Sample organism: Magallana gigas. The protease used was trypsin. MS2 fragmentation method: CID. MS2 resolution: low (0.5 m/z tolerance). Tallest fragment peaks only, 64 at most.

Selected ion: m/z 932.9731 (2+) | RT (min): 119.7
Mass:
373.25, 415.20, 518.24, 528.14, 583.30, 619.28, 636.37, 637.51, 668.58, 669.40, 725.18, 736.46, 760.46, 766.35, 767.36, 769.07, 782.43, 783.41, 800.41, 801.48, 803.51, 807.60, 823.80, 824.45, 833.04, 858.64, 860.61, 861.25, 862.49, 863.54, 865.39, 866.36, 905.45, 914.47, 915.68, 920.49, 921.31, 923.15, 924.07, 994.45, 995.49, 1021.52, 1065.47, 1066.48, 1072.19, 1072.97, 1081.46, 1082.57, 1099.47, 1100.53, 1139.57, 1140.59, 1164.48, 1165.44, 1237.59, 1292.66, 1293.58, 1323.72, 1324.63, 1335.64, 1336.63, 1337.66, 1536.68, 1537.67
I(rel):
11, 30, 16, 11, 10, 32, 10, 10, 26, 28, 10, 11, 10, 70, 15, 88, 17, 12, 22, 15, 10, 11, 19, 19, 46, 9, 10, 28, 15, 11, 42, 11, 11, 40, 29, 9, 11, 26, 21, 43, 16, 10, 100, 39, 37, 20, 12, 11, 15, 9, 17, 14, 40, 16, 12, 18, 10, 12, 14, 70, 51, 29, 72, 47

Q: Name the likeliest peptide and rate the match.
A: LSQPFQVAEVFTGQEGK
How sure: 0.99

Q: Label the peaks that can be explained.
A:
y5 518.24
y6 +T 619.28
y7 +F 766.35
y8 +V 865.39
y9 +E 994.45
y10 +A 1065.47
y11 +V 1164.48
y12 +Q 1292.66
y14 +PF 1536.68
y14++ 769.07
y15++ +Q 833.04
b7 800.41
b10 +AEV 1099.47
b7-H2O 782.43
b10-H2O 1081.46
y7 M+1 767.36
b7 M+1 801.48
y8 M+1 866.36
y9 M+1 995.49
y10 M+1 1066.48
b10 M+1 1100.53
y11 M+1 1165.44
y12 M+1 1293.58
y14 M+1 1537.67